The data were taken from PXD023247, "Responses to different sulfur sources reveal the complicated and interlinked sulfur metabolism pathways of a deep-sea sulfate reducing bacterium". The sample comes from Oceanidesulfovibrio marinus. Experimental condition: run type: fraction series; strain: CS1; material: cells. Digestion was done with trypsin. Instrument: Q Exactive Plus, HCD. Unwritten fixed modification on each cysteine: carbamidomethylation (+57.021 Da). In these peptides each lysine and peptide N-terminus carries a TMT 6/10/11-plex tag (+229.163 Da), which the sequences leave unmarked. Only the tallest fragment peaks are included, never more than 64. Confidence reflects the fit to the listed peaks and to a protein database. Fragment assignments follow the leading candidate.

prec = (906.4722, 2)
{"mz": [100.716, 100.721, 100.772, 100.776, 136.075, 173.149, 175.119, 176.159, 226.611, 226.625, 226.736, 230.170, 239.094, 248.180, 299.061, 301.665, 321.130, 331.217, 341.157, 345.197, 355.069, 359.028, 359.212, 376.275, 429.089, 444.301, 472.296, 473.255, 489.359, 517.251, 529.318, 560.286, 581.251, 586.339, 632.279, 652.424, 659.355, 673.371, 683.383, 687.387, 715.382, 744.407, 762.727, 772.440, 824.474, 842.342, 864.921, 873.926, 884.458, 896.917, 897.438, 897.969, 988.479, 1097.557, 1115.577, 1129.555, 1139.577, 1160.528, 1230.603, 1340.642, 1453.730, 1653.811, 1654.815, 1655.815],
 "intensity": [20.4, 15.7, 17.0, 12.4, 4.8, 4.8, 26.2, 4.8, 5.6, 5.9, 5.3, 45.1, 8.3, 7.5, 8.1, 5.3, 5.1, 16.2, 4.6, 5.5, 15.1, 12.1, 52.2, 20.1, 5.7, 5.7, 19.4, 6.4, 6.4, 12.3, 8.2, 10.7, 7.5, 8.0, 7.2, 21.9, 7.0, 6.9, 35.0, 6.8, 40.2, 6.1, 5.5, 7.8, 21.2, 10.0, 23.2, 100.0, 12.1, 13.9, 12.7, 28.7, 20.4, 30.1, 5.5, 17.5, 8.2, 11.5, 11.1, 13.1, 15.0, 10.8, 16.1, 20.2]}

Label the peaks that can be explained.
{"376.275": "y(1)", "489.359": "y(2)", "652.424": "y(3)", "824.474": "y(5)", "1139.577": "y(8)", "1453.730": "y(11)", "359.212": "b(1)", "473.255": "b(2)", "560.286": "b(3)", "673.371": "b(4)", "744.407": "b(5)", "988.479": "b(7)", "1160.528": "b(9)", "331.217": "a(1)", "136.075": "imm(Y)", "230.170": "tag ion"}

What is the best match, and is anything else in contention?
ENSLAEDGDYLK (confidence 0.99)

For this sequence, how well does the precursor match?
Error -3.1 ppm vs. calculated m/z 906.4750.